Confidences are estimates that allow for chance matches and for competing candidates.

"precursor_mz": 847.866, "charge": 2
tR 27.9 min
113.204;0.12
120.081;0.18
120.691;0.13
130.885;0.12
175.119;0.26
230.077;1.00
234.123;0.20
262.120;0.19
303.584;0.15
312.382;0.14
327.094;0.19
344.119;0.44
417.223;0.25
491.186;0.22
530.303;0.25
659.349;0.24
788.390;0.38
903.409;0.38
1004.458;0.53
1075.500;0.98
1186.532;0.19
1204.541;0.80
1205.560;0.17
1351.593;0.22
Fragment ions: [(175.119, "y1 +R"), (417.223, "y3 +NQ"), (530.303, "y4 +L"), (659.349, "y5 +E"), (788.390, "y6 +E"), (903.409, "y7 +D"), (1004.458, "y8 +T"), (1075.500, "y9 +A"), (1204.541, "y10 +E"), (1351.593, "y11 +F"), (230.077, "b2 +DN"), (344.119, "b3 +N"), (491.186, "b4 +F"), (1186.532, "y10-H2O"), (327.094, "b3-NH3"), (234.123, "internal-NF-CO"), (262.120, "internal-NF"), (120.081, "immonium F")]
Best hit: DNNFEATDEELNQR (0.99)
Elemental formula: C68H103N21O30; Calculated mass: 1693.7180 Da; Explained intensity: 89%; Bond coverage: 11 of 13; Measured neutral mass: 1693.717 Da

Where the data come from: Digestion protease: trypsin. The spectra come from Q Exactive HF, and fragmentation was by HCD.